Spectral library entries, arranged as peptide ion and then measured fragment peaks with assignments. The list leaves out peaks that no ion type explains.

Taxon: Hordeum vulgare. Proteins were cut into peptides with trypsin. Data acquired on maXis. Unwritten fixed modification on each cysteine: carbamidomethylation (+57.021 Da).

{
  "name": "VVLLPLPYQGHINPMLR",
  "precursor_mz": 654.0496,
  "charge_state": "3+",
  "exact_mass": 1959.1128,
  "masses": [312.230, 324.231, 326.246, 389.183, 425.313, 516.294, 583.263, 613.317, 630.344, 663.350, 743.425, 880.492, 937.516],
  "heights": [100.0, 7.6, 10.4, 8.1, 19.9, 12.8, 5.1, 4.7, 12.9, 4.1, 5.4, 4.1, 6.5],
  "ann": ["b3+", "internal LLP", "internal VLL", "internal PYQ", "b4+", "y4+", "internal PYQGH", "y5-NH3+", "y5+", "y11++", "y6+", "y7+", "y8+"]
}
Confidence in the match: 99%

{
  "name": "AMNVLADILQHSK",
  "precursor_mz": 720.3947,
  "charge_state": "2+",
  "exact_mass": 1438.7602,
  "masses": [289.134, 317.130, 327.207, 353.196, 371.207, 388.204, 398.241, 416.199, 481.260, 482.239, 499.266, 501.290, 512.260, 529.282, 600.315, 612.349, 715.349, 725.436, 840.464, 911.502, 1024.584],
  "heights": [3.6, 100.0, 13.0, 5.1, 27.2, 47.3, 9.8, 56.6, 5.7, 6.5, 17.7, 9.1, 11.1, 17.3, 4.9, 17.5, 6.9, 7.4, 15.4, 32.7, 17.1],
  "ann": ["a3+", "b3+", "internal NVL", "y3-H2O+", "y3+", "a4+", "internal NVLA", "b4+", "y4-H2O+", "y4-NH3+", "y4+", "a5+", "b5-NH3+", "b5+", "b6+", "y5+", "b7+", "y6+", "y7+", "y8+", "y9+"]
}
Confidence in the match: 99%

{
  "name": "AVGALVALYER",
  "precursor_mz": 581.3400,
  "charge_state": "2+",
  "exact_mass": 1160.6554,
  "masses": [271.180, 284.197, 287.134, 293.116, 299.174, 341.222, 384.265, 412.257, 450.202, 467.226, 511.330, 563.285, 651.349, 750.417, 863.505, 934.540, 991.563],
  "heights": [18.0, 11.6, 11.7, 13.0, 41.3, 21.2, 21.1, 40.2, 9.9, 25.3, 8.9, 6.9, 100.0, 80.1, 37.2, 7.0, 51.5],
  "ann": ["a4+", "internal ALV", "y2-NH3+", "internal YE", "b4+", "internal VGAL", "a5+", "b5+", "y3-NH3+", "y3+", "b6+", "y4-NH3+", "y5+", "y6+", "y7+", "y8+", "y9+"]
}
Confidence in the match: 99%